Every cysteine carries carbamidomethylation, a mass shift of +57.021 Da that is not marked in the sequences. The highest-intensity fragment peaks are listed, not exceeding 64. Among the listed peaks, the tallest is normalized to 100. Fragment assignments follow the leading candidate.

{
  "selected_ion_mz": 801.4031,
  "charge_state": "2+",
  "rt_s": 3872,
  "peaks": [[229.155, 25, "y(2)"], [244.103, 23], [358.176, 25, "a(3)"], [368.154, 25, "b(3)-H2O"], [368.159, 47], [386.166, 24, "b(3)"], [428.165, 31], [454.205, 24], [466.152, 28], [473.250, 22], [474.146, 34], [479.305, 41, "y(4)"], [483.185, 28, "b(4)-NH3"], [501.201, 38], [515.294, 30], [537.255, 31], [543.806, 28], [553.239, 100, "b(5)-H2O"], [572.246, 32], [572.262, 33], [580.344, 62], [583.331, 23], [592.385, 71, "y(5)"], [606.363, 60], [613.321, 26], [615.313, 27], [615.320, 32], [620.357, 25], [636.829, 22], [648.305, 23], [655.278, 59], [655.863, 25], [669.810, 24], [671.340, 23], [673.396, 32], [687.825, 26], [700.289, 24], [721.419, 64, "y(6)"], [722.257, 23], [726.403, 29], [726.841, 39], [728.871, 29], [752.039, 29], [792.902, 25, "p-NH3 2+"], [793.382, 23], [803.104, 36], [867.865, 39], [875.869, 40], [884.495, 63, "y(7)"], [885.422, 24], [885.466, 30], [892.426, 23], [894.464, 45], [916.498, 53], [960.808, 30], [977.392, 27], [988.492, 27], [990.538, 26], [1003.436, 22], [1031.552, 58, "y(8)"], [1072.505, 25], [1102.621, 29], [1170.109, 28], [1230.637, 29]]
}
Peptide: EQQNAFYEILHLP (confidence 99%)
Monoisotopic mass: 1600.7886 Da
Error: +1.9 ppm
Intensity explained: 25%
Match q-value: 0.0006
Taxon: Staphylococcus aureus
Observed mass: 1600.792 Da
Specificity: one end was not made by the enzyme

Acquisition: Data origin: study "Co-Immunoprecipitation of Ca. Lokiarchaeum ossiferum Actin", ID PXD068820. Organism: Candidatus Lokiarchaeum ossiferum. Mild formaldehyde crosslinking, detergent lysis, anti-Lokiactin or IgG magnetic-bead IP; on-bead LysC/trypsin digestion, C18 StageTips; nanoLC (Aurora C18, 60 min gradient) on timsTOF HT in DDA-PASEF mode; FragPipe label-free quantification. The sample: material: formaldehyde-crosslinked cell lysate; treatment: anti-Lokiactin antibody pull-down; extract: immunoprecipitation, on-bead digest. The sample was digested using trypsin. Instrument for these spectra: timsTOF HT.